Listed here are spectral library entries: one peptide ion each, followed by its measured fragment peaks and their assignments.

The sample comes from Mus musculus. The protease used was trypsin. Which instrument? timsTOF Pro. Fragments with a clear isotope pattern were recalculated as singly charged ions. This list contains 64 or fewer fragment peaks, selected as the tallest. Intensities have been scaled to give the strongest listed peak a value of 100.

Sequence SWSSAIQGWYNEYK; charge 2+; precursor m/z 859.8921
228.094 12
246.126 10
274.114 8 b2
316.166 13
328.176 9
343.131 9 b3-H2O
361.145 11 b3
393.183 9
404.235 9
430.168 9 b4-H2O
451.167 8
464.193 9
483.195 32
502.205 14
519.218 12 b5
529.290 9
536.773 8
553.253 13 y4
561.206 8
578.287 10
596.280 11
604.198 8
611.282 10
614.291 20 b6-H2O
623.291 10
632.301 25 b6
644.328 8
654.345 12
694.791 8
703.788 8
714.823 10 y12-NH3++
717.327 8
731.885 7
797.068 9
805.912 9
841.397 8
841.879 11
842.370 9
844.348 11
851.891 8
891.381 10
902.393 21 y6
934.919 7
950.970 14
959.423 100 y7
1007.500 22
1014.478 8
1052.512 7
1059.520 8
1070.463 10
1087.468 54 y8
1088.500 12
1108.057 7
1120.450 7
1127.552 10
1193.098 8
1201.563 15
1241.529 8
1271.616 15
1358.619 9 y11
1445.647 8 y12
1641.644 10
1701.575 19
1719.771 35
Confidence: high

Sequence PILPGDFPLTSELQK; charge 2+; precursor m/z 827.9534
183.147 3 a2
211.144 9 b2
270.101 3
324.226 19 b3
326.172 4
335.144 8
353.182 4
354.159 4
376.182 3
388.253 3 y3
389.182 3
415.195 4
417.171 8
422.154 4
425.200 11
426.267 3
448.227 7
462.239 3
515.228 3
517.296 4 y4
532.263 3
549.278 33
554.239 5
555.254 7
581.304 4
593.325 9 b6
604.330 10 y5
613.341 4
625.280 3
627.309 4 internal PGDFPL
641.331 7
662.365 19
699.444 4
705.386 9 y6
710.352 3
712.433 15
714.375 4 y13-NH3++
749.832 3
775.447 16
815.406 3
819.446 4 precursor-NH3++
829.954 4
881.396 4
884.484 3
886.489 4
903.505 14
915.514 27 y8
933.653 4
936.460 5
944.438 6
1031.559 12
1035.604 4
1062.575 8 y9
1083.543 8
1084.594 5
1102.604 3
1103.594 11
1235.642 3
1331.681 100 y12
1444.764 38 y13
1444.780 4
1567.834 3
1595.732 4
1655.861 22
Confidence: high